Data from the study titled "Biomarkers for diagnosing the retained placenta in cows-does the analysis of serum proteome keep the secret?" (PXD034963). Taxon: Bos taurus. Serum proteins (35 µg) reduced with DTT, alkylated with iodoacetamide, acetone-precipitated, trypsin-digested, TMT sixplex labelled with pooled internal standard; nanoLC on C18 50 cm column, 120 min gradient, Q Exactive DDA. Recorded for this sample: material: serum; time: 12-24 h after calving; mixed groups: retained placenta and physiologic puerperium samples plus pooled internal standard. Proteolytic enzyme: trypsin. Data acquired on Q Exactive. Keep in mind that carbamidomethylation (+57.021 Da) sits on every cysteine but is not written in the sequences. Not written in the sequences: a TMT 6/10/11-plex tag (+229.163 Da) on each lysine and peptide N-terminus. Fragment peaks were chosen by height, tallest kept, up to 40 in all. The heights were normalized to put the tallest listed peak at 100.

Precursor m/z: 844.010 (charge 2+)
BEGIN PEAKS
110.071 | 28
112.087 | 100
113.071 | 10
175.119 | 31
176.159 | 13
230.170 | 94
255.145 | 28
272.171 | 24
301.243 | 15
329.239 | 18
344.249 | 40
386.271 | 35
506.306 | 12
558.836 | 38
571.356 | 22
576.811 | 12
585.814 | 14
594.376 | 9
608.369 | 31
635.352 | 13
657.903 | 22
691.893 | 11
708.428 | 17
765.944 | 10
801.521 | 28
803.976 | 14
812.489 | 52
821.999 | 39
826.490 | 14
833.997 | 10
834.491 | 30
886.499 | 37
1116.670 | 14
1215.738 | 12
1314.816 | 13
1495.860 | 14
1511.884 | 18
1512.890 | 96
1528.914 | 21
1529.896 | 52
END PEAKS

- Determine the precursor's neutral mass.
  Applying (m/z − 1.00728) × 2 yields 1686.005 Da.

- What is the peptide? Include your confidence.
  1) VKDVSEVVTPR (99%)

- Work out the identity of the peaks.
    112.09 immonium R-NH3
  1512.89 b10
  230.17 tag ion
  558.84 b6^2
  886.50 y8
  175.12 y1
  608.37 b7^2
  801.52 b3
  255.15 y2-NH3
  272.17 y2
  657.90 b8^2
  571.36 y5
  329.24 b1
  708.43 b9^2
  301.24 a1
  1495.86 b10-NH3
  1116.67 b6
  1314.82 b8
  1215.74 b7